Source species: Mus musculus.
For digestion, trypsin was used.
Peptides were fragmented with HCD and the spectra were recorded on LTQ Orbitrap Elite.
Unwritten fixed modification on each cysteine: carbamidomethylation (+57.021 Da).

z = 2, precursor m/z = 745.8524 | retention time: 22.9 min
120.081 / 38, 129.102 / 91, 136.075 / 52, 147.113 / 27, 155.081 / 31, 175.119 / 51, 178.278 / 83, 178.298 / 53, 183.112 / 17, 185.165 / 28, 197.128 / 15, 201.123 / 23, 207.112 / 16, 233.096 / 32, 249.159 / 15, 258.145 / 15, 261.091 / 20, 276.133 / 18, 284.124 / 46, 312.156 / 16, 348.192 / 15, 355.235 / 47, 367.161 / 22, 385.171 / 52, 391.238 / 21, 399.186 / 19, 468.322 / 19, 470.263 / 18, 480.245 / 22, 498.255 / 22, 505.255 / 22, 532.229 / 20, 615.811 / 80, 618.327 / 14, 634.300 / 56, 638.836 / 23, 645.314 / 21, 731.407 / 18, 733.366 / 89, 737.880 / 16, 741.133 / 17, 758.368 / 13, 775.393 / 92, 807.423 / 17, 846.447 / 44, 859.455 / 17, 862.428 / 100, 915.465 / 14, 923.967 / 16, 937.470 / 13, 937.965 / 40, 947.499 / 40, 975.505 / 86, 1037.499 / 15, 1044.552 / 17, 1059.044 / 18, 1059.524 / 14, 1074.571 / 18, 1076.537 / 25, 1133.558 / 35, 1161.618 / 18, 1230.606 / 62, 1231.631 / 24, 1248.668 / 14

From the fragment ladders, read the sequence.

The precursor ion at m/z 745.8524 carries charge 2+, so its neutral mass is 1489.690 Da.

The y series goes from the C-terminus, and its starting value is water plus a proton (19.018):
y1 175.119: +156.101 = R
y(n) 505.255: +330.136 = an unassigned stretch
y(n) 634.300: +129.045 = E
y(n) 733.366: +99.066 = V
y(n) 846.447: +113.081 = L/I
y(n) 947.499: +101.052 = T
y(n) 1076.537: +129.038 = E
y(n) 1133.558: +57.021 = G
y(n) 1230.606: +97.048 = P
Subtracting the last y ion from MH+: 260.09 = a gap that may be E + M (this step gives no order)

Combined: {260.09}PGETLVE{330.136}R. These steps give only the mass of each gap. Leu and Ile weigh the same, so both are written L.

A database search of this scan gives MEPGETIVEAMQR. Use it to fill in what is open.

ME accounts for the 260.09 gap (calc. 260.083).
AMQ accounts for the 330.136 gap (calc. 330.136).
Total: 1489.691 Da calculated, 1489.690 Da from the precursor.

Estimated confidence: secure, 99%
Matched peaks: 733.366 y6, 615.811 y11^2, 1230.606 y11, 634.300 y5, 385.171 int. PGET, 175.119 y1, 284.124 int. EPG, 846.447 y7, 947.499 y8, 1133.558 y10, 233.096 a2, 1076.537 y9, 498.255 int. PGETI, 505.255 y4, 261.091 b2, 1059.524 y9-NH3